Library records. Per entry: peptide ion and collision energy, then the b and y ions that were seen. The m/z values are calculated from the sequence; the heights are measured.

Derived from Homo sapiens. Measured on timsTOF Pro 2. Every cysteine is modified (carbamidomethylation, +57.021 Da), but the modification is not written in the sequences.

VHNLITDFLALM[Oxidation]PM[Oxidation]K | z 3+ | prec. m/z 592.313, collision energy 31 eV
294.148	834	y2
391.201	952	y3
464.262	810	b4
538.236	661	y4
577.346	936	b5
651.320	669	y5
722.358	268	y6
793.420	999	b7
835.442	771	y7
940.489	818	b8
1097.537	952	y9

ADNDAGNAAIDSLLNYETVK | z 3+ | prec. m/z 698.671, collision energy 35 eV
347.229	314	y3
416.141	314	b4
476.271	894	y4
639.335	238	y5
658.243	665	b7
683.367	999	y12^2
729.280	552	b8
753.378	302	y6
800.317	395	b9
866.462	330	y7
913.401	375	b10
979.546	379	y8
1028.428	375	b11
1066.578	500	y9
1115.460	467	b12
1181.605	210	y10
1294.689	262	y11

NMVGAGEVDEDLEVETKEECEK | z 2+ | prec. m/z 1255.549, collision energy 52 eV
345.159	497	b3
436.186	697	y3
565.229	266	y4
659.282	901	b7
822.366	999	y6
923.414	451	y7
1052.456	128	y8
1117.447	118	b11
1280.568	415	y10
1393.651	410	y11

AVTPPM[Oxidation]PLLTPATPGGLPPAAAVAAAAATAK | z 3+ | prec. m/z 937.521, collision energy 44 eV
461.272	259	y5
466.266	241	b5
532.309	229	y6
542.311	340	y13^2
590.838	999	y14^2
603.346	236	y7
613.301	181	b6
674.383	343	y8
752.928	465	y18^2
773.452	214	y9
823.438	97	b8
844.489	229	y10
936.522	191	b9
986.563	154	y12
1037.570	117	b10
1083.616	333	y13
1180.668	249	y14
1221.675	435	y27^2
1306.708	251	b13
1630.887	194	b17

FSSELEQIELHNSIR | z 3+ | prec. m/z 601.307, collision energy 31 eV
235.108	263	b2
375.235	265	y3
434.735	328	y7^2
451.182	383	b4
489.278	368	y4
491.277	68	y8^2
555.307	323	y9^2
564.266	340	b5
619.828	366	y10^2
626.337	366	y5
676.370	849	y11^2
739.421	275	y6
740.891	526	y12^2
784.407	999	y13^2
827.923	668	y14^2
868.464	215	y7
981.548	215	y8
1109.606	265	y9

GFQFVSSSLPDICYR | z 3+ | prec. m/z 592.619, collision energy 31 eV
333.156	310	b3
412.192	766	y6^2
480.224	35	b4
498.213	296	y3
579.293	766	b5
611.297	432	y4
666.325	390	b6
726.324	999	y5
823.377	797	y6
936.461	223	y7
1023.493	310	y8
1110.525	299	y9
1197.557	411	y10

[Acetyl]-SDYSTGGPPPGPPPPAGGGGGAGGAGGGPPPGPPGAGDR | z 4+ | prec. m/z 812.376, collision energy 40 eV
408.140	671	b3
460.733	999	y10^2
495.172	647	b4
509.259	750	y11^2
537.770	938	y12^2
566.281	474	y13^2
572.279	943	y6
669.331	985	y7
687.331	563	y17^2
710.263	206	b7
726.353	413	y8
751.361	802	y19^2
807.316	417	b8
823.406	666	y9
920.458	446	y10
949.449	492	y25^2
997.975	816	y26^2
1017.511	258	y11
1046.501	277	y27^2
1058.443	277	b11
1188.576	492	y14

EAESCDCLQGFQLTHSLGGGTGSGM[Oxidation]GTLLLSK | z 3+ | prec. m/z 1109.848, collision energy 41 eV
330.130	738	b3
347.229	742	y3
692.219	458	b6
952.001	999	y20^2
988.927	706	b17^2
1017.438	142	b18^2
1074.460	614	b20^2
1093.392	394	b9
1118.076	486	y23^2
1238.647	545	y25^2

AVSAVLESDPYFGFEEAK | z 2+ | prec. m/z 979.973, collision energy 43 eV
329.182	945	b4
428.250	734	b5
476.235	646	y4
623.304	992	y5
670.377	999	b7
680.325	856	y6
757.409	768	b8
872.436	421	b9
990.457	224	y8
1087.510	367	y9
1289.568	700	y11

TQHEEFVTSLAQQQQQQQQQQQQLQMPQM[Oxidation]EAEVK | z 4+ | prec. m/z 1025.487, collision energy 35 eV
375.224	594	y3
446.261	440	y4
474.229	417	y8^2
486.725	461	b8^2
539.749	515	y9^2
603.778	480	y10^2
625.258	275	b5
660.320	600	y11^2
772.326	256	b6
788.379	364	y13^2
814.389	326	b14^2
871.394	351	b7
878.418	386	b15^2
916.438	354	y15^2
942.448	351	b16^2
947.450	999	y8
980.467	357	y16^2
1006.477	177	b17^2
1044.496	367	y17^2
1059.474	319	b9
1078.491	278	y9
1108.525	367	y18^2
1172.555	196	y19^2
1206.549	259	y10
1236.584	221	y20^2
1243.595	313	b11
1364.642	332	y22^2